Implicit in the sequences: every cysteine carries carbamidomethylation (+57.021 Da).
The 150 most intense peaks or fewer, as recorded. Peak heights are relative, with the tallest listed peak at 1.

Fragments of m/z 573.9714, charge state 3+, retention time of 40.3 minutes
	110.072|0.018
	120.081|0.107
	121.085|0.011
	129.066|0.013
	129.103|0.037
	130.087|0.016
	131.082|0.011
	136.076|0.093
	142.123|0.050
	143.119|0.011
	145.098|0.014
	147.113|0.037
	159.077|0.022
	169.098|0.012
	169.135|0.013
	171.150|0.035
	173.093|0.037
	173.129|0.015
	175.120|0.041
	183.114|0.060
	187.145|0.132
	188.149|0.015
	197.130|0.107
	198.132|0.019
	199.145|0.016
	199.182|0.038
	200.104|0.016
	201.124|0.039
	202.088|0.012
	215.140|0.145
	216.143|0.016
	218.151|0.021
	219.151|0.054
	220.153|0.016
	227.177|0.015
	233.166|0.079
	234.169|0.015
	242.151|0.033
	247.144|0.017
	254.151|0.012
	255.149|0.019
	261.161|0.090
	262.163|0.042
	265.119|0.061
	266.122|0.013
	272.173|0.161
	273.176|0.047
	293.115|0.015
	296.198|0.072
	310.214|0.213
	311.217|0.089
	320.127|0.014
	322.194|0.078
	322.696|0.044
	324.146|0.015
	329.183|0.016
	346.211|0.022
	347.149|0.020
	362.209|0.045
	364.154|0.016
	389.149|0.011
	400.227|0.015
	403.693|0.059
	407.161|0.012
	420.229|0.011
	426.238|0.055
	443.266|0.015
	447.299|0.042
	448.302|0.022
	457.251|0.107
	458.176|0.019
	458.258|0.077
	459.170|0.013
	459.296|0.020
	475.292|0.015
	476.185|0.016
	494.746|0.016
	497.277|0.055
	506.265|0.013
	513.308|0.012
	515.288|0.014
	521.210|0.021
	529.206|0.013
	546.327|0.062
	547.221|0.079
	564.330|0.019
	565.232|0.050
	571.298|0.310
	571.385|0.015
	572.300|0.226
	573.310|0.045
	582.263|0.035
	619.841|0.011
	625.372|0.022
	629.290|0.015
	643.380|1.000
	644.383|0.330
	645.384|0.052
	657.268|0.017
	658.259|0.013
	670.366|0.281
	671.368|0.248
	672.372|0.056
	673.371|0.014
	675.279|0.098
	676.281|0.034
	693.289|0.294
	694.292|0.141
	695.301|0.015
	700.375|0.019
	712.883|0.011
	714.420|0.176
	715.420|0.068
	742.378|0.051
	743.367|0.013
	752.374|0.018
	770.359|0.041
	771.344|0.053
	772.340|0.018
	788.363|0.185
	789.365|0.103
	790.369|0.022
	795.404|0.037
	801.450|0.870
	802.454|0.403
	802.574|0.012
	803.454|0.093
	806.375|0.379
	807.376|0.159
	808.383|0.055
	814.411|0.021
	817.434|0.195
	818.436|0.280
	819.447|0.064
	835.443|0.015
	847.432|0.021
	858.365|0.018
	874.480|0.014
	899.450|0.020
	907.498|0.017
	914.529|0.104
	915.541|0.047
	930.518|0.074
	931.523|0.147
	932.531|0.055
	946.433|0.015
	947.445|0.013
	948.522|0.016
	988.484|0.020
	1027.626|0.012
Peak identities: 147.113 = y1, 218.151 = y2, 346.211 = y3, 459.296 = y4, 546.327 = y5, 643.380 = y6, 322.194 = y6 2+, 714.420 = y7, 801.450 = y8, 914.529 = y9, 1027.626 = y10, 173.093 = b2, 320.127 = b3, 407.161 = b4, 565.232 = b6, 693.289 = b7, 806.375 = b8, 129.103 = y1-H2O, 130.087 = y1-NH3, 201.124 = y2-NH3, 329.183 = y3-NH3, 625.372 = y6-H2O, 389.149 = b4-H2O, 476.185 = b5-H2O, 547.221 = b6-H2O, 629.290 = b7-CH4SO, 675.279 = b7-H2O, 742.378 = b8-CH4SO, 788.363 = b8-H2O, 988.484 = b10-H2O, 145.098 = a2, 131.082 = internal-SA-CO, 159.077 = internal-SA, 169.098 = internal-AP, 199.182 = internal-LI-CO, 200.104 = internal-AQ, 227.177 = internal-LI, 242.151 = internal-QL, 426.238 = internal-PSLQ, 497.277 = internal-PSLQA, 322.696 = y6 2+ isotope, 644.383 = y6 isotope, 645.384 = y6 2nd isotope, 676.281 = b7-H2O isotope, 694.292 = b7 isotope, 695.301 = b7 2nd isotope, 715.420 = y7 isotope, 789.365 = b8-H2O isotope, 790.369 = b8-H2O 2nd isotope, 802.454 = y8 isotope, 803.454 = y8 2nd isotope, 807.376 = b8 isotope, 808.383 = b8 2nd isotope, 915.541 = y9 isotope
Peptide: ATM[+15.9949]SSAQLISAPSLQAK (0.99)
Formula: C72H126N20O26S; Calculated monoisotopic mass: 1718.8873 Da; Explained intensity: 53%; Taxon: Homo sapiens; Order taken from the database: A1-T2, S5-A6

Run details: Sample origin: Homo sapiens. The experiment used HCD for fragmentation.